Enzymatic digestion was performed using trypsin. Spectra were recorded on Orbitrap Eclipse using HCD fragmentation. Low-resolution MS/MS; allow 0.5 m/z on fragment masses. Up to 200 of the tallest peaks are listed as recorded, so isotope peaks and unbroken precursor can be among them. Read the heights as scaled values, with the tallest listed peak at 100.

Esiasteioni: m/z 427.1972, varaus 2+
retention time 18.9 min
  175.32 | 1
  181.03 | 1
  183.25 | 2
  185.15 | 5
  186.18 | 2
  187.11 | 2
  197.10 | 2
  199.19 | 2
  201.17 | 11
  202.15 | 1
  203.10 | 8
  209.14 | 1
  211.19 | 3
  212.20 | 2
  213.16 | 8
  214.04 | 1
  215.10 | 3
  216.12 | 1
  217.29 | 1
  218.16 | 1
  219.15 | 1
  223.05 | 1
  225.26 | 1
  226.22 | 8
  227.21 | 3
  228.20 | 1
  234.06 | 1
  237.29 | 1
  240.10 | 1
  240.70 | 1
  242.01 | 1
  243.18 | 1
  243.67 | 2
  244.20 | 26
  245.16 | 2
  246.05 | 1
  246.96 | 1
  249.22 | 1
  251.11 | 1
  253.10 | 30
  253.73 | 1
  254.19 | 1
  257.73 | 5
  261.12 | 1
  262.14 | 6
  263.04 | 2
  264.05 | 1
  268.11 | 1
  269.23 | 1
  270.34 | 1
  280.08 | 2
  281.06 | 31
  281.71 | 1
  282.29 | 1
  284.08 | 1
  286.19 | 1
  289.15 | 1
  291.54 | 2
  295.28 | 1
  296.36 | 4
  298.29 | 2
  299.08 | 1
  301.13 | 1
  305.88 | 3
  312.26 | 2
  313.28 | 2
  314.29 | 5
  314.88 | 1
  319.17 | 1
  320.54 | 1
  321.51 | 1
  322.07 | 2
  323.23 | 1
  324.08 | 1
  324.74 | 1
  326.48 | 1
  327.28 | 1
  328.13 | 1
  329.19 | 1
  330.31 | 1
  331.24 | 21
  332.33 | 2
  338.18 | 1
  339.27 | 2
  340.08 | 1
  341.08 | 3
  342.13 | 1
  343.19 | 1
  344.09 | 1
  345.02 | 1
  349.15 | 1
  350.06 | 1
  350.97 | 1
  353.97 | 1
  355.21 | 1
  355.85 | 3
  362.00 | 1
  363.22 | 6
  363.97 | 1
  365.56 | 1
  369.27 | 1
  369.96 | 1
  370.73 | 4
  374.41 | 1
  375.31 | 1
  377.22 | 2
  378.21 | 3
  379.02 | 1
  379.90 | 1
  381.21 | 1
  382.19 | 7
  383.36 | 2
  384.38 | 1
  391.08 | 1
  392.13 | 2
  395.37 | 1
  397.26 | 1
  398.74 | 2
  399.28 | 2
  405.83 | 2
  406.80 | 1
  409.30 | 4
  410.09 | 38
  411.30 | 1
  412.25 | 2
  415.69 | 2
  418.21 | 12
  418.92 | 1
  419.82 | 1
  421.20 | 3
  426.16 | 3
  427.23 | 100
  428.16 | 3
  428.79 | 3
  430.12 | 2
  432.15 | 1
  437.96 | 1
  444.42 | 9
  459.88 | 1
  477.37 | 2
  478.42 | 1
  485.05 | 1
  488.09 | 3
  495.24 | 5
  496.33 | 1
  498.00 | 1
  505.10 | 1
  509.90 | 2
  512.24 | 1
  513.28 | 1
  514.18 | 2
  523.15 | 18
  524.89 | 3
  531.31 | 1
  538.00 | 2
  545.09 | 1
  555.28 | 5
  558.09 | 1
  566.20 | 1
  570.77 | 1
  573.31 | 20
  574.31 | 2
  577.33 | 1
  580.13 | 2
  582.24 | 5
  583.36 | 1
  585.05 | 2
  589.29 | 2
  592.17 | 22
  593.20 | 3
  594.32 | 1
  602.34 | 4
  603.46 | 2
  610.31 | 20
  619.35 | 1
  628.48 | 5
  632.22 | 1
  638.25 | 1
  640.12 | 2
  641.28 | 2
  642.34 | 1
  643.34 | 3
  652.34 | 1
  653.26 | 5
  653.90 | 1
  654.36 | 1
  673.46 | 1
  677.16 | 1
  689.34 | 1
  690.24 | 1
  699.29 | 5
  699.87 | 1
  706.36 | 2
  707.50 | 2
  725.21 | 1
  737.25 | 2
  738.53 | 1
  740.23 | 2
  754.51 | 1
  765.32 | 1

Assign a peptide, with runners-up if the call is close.
SSSSSSSPK (95%)

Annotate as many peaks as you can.
226.22 y2-H2O; 244.20 y2; 253.10 y5++; 262.14 b3; 314.29 y3-NH3; 331.24 y3; 349.15 b4; 495.24 a6; 523.15 b6; 582.24 a7; 592.17 b7-H2O or y6; 610.31 b7

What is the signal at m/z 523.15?
m/z 523.15 is b6: the first 6 residues (SSSSSS), charge 1+.

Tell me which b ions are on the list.
b3, b4, b6 and b7.

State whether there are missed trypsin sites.
The peptide contains none.